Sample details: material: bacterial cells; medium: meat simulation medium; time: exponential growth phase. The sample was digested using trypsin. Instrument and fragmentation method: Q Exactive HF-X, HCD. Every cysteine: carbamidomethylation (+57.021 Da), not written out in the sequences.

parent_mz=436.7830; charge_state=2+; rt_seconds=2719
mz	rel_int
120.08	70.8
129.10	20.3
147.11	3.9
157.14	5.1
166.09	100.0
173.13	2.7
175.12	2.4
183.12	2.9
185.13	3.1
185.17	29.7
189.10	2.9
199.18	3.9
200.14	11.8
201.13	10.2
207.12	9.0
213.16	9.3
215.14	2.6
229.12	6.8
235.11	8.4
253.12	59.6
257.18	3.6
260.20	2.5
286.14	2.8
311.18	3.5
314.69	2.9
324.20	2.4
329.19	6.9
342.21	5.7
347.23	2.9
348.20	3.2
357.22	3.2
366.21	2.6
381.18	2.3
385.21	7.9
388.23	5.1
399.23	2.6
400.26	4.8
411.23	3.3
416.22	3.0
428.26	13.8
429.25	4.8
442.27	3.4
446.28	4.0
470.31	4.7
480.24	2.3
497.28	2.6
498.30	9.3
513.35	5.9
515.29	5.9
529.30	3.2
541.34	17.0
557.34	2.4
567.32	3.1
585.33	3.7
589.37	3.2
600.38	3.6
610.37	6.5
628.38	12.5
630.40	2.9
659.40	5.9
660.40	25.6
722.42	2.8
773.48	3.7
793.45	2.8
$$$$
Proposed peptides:
  VIALESLK: very high
Chemical formula: C40H73N9O12; Theoretical neutral mass: 871.5379 Da; Explained intensity: 17%; Backbone bonds with an ion: 6 of 7; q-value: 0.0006; Species: Brochothrix thermosphacta; Measured neutral mass: 871.551 Da
Annotation:
- y1-H2O, 129.10
- y1, 147.11
- a2, 185.17
- b2, 213.16
- y2, 260.20
- y3, 347.23
- y5, 589.37
- y6, 660.40
- y7, 773.48